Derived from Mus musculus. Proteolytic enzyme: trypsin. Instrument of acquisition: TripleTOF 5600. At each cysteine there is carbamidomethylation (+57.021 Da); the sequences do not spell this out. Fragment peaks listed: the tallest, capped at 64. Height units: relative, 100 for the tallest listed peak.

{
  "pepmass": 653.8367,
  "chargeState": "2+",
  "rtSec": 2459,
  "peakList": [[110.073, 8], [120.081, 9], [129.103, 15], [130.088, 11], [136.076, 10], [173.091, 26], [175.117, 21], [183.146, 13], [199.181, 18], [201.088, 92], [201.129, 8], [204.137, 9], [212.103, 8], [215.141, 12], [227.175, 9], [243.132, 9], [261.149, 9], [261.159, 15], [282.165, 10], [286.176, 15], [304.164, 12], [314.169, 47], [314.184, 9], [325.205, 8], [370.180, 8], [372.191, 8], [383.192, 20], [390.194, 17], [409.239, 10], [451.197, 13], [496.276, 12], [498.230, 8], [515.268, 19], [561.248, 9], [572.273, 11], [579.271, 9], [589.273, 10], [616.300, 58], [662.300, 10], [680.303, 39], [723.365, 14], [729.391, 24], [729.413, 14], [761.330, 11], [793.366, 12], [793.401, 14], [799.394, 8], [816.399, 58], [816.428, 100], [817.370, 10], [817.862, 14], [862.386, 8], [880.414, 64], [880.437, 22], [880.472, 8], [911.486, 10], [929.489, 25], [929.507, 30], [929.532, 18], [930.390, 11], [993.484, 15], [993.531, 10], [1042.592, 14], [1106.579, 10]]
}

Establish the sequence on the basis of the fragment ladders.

Charge 2+ and m/z 653.8367 put the neutral mass of the precursor at 1305.659 Da.

y series read C-terminus first; origin at water plus a proton (19.018):
y1 175.117: +156.099 = R
y2 304.164: +129.047 = E
y3 451.197: +147.033 = M(+15.99)
y5 680.303: +229.106 = possibly Q + T
y6 793.401: +113.098 = L/I
y7 880.414: +87.013 = S
y8 993.484: +113.070 = L/I
y9 1106.579: +113.095 = L/I
End of the y ladder to MH+: 200.09 = possibly A + E

Reading from the N-terminal end, the b series starts at a proton (1.007):
b2 201.088: +200.081 = possibly A + E
b3 314.169: +113.081 = L/I

Sequence with mass gaps: [200.081]LLSL[229.106]M[Oxidation]ER. Mass does not tell L from I, so L stands for either.

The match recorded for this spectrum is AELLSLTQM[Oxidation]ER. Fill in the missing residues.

200.081 Da is AE, whose residues add up to 200.080.
229.106 Da is TQ, whose residues add up to 229.106.
Whole peptide: calculated 1305.660 Da, measured 1305.659.

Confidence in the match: almost certain, 99%
Peak assignments: b2 at 201.09, y7 at 880.41, y5-CH4SO at 616.30, b3 at 314.17, y5 at 680.30, y8-CH4SO at 929.51, a2 at 173.09, y6-CH4SO at 729.39, y1 at 175.12, a3 at 286.18, y8 at 993.48, y6 at 793.40, y9-CH4SO at 1042.59, y3 at 451.20, b5-H2O at 496.28, y2 at 304.16, y5-H2O at 662.30, y9 at 1106.58, b4-H2O at 409.24, y4-H2O at 561.25